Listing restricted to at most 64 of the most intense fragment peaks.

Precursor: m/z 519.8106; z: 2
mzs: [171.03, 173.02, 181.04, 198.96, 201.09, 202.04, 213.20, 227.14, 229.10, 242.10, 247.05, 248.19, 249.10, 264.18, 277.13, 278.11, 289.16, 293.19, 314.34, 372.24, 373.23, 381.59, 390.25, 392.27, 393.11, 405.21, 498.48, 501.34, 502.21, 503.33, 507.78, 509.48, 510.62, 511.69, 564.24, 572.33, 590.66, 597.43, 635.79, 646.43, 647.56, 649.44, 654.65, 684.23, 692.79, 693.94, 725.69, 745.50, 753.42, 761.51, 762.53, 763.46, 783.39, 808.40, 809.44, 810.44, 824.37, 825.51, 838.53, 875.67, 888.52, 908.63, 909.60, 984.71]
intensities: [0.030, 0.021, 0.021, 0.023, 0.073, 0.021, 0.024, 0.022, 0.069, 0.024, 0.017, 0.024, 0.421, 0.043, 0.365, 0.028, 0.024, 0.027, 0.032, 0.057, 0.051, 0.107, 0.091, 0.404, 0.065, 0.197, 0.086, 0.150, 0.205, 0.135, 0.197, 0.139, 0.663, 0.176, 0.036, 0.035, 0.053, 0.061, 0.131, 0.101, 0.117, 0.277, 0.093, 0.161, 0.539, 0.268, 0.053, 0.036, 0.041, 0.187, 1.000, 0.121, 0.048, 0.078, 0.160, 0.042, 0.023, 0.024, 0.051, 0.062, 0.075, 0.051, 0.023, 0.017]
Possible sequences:
* YLLQEQLK[Label:2H(4)] 99%
Formula: C48H75[2H]4N11O14; Calculated mass: 1037.6059 Da; Error: +0.7 ppm; Backbone bonds with an ion: 6 of 7; From protein: Lon protease homolog, mitochondrial (LONP1, P36776); Residues: 394-401; Taxon: Homo sapiens; Observed mass: 1037.607 Da
Identified fragments:
249.10 a2
264.18 y2
277.13 b2
372.24 b3-H2O
390.25 b3
392.27 y3
393.11 y3 isotope
501.34 b4-NH3
510.62 precursor-H2O²⁺
649.44 y5
745.50 y6-NH3
762.53 y6
763.46 y6 isotope
875.67 y7
888.52 b7

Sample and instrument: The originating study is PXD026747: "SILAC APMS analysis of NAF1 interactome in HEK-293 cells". Sampled organism(s): Homo sapiens. Sample details: strain: Flp-In T-REx 293; material: cells; time: 3 h induction. Digestion was done with trypsin. MS/MS acquired on LTQ Orbitrap Elite. The fragment scans are low resolution (about ±0.5 m/z).